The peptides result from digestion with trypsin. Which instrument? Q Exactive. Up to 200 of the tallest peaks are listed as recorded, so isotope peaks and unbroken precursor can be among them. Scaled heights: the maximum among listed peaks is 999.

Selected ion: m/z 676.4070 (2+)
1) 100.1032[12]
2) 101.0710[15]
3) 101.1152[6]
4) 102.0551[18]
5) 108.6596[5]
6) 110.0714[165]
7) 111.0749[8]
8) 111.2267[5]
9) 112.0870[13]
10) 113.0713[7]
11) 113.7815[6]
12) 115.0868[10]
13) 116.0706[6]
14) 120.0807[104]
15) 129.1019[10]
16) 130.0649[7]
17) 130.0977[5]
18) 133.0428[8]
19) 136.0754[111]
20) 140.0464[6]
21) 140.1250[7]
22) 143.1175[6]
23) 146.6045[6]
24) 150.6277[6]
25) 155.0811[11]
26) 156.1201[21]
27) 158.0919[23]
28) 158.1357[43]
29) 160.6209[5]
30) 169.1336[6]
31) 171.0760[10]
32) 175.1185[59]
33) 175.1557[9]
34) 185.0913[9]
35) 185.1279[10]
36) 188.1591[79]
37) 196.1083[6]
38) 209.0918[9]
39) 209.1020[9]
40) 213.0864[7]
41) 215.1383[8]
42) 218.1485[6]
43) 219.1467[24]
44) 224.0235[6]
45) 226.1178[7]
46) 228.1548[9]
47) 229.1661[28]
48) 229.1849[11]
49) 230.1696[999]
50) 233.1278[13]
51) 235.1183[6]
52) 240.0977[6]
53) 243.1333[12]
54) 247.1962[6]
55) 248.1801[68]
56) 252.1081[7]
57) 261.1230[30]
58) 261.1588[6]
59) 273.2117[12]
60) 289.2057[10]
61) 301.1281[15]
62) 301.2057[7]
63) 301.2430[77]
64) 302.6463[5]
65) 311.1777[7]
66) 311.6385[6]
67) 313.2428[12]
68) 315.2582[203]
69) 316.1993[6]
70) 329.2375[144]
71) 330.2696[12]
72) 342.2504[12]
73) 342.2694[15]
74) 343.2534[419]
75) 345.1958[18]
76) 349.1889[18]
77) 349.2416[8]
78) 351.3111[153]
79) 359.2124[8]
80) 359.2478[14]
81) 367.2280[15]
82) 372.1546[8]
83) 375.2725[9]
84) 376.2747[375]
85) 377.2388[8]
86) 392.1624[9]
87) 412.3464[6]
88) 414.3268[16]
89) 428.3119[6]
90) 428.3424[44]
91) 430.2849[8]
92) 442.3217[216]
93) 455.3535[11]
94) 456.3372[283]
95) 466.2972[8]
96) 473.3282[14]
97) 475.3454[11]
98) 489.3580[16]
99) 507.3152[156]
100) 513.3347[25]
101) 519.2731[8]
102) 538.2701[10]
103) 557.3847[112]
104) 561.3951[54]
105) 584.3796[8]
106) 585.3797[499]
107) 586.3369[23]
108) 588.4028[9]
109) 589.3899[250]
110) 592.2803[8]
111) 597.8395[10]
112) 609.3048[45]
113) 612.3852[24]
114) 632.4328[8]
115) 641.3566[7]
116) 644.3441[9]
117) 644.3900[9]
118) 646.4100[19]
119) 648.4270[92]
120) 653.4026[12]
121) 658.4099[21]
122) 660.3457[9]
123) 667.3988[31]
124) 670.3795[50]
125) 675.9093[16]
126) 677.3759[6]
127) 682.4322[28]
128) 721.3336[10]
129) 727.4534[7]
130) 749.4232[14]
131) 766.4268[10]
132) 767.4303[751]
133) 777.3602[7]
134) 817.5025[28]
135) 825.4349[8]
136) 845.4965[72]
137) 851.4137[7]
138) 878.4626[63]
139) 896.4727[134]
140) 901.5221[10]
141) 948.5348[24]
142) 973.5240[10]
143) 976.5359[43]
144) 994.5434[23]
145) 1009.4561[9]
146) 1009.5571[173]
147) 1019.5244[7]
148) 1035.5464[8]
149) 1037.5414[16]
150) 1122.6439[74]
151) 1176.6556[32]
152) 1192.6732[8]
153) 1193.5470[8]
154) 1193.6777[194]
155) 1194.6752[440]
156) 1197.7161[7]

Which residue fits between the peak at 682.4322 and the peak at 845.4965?
The difference is 163.0643, which corresponds to tyrosine (Y), residue mass 163.0633.

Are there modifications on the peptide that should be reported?
Yes. Modification entry: a TMT 6/10/11-plex tag on the N-terminus and a TMT 6/10/11-plex tag on K7.

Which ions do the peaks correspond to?
y1 376.2747, y2 507.3152, y3 670.3795, y4 767.4303, y5 896.4727, y6 1009.5571, b1 343.2534, b2 456.3372, b3 585.3797, b4 682.4322, b5 845.4965, b6 976.5359, y1-NH3 359.2478, y4-H2O 749.4232, y5-H2O 878.4626, a1 315.2582, a2 428.3424, a3 557.3847, a5 817.5025, a6 948.5348, p-H2O^2+ 667.3988, LE-CO internal 215.1383, PY-CO internal 233.1278, LE internal 243.1333, PY internal 261.1230, PYM internal 392.1624, imm. E 102.0551, imm. Y 136.0754, intact tag 230.1696

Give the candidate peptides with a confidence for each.
(+229.16)-LLEPYMK(+229.16) (prob. 99%)

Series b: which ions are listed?
b1, b2, b3, b4, b5 and b6.

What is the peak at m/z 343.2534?
Assignment for m/z 343.2534: b1, i.e. the first residue (L), charge 1+.